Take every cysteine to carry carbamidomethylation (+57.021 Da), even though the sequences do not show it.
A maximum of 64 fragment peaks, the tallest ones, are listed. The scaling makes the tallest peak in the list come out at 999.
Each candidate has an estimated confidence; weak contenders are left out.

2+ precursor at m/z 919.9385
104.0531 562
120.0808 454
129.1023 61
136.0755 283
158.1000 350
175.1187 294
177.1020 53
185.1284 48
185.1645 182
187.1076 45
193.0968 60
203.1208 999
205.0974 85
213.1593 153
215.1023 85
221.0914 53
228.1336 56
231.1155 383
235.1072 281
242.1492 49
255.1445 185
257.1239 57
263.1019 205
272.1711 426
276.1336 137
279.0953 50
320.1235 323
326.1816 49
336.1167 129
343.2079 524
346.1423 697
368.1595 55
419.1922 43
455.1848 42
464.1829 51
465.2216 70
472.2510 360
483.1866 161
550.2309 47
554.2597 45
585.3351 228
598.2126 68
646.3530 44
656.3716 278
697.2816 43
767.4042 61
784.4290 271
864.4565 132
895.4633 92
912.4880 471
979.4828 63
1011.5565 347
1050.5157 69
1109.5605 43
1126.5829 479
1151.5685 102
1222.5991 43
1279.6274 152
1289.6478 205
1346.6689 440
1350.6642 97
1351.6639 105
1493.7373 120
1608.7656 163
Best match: MVDFGYDVQQAIEAPR
Chance of being right: 99%
Modified residues: none
Monoisotopic mass: 1837.8669 Da
Share of listed intensity explained: 83%
Cleavages seen: 14 of 15
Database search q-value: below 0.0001
Protein: Glutathione hydrolase proenzyme (ggt_1, A0ABR4RG73)
Neutral mass: 1837.862 Da
Stretches of unproven order: M1-V2
Interpreted peaks:
104.0531 562 imm M
120.0808 454 imm F
129.1023 61 ?
136.0755 283 imm Y
158.1000 350 ?
175.1187 294 y1
177.1020 53 FG-CO internal
185.1284 48 AI internal
185.1645 182 ?
187.1076 45 VD-CO internal
193.0968 60 GY-CO internal
203.1208 999 a2
205.0974 85 FG internal
213.1593 153 ?
215.1023 85 VD internal
221.0914 53 GY internal
228.1336 56 VQ internal
231.1155 383 b2
235.1072 281 DF-CO internal
242.1492 49 ?
255.1445 185 y2-NH3
257.1239 57 QQ internal
263.1019 205 DF internal
272.1711 426 y2
276.1336 137 ?
279.0953 50 YD internal
320.1235 323 DFG internal
326.1816 49 y3-NH3
336.1167 129 GYD internal
343.2079 524 y3
346.1423 697 b3
368.1595 55 FGY internal
419.1922 43 VDFG internal
455.1848 42 ?
464.1829 51 ?
465.2216 70 ?
472.2510 360 y4
483.1866 161 DFGY internal
550.2309 47 b5
554.2597 45 ?
585.3351 228 y5
598.2126 68 ?
646.3530 44 ?
656.3716 278 y6
697.2816 43 ?
767.4042 61 y7-NH3
784.4290 271 y7
864.4565 132 ?
895.4633 92 y8-NH3
912.4880 471 y8
979.4828 63 ?
1011.5565 347 y9
1050.5157 69 ?
1109.5605 43 y10-NH3
1126.5829 479 y10
1151.5685 102 ?
1222.5991 43 ?
1279.6274 152 ?
1289.6478 205 y11
1346.6689 440 y12
1350.6642 97 ?
1351.6639 105 ?
1493.7373 120 y13
1608.7656 163 y14

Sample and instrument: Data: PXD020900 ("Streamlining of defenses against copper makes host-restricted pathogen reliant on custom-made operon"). The sample originates from Bordetella bronchiseptica. Digestion protease: trypsin. Analysis was carried out on Q Exactive.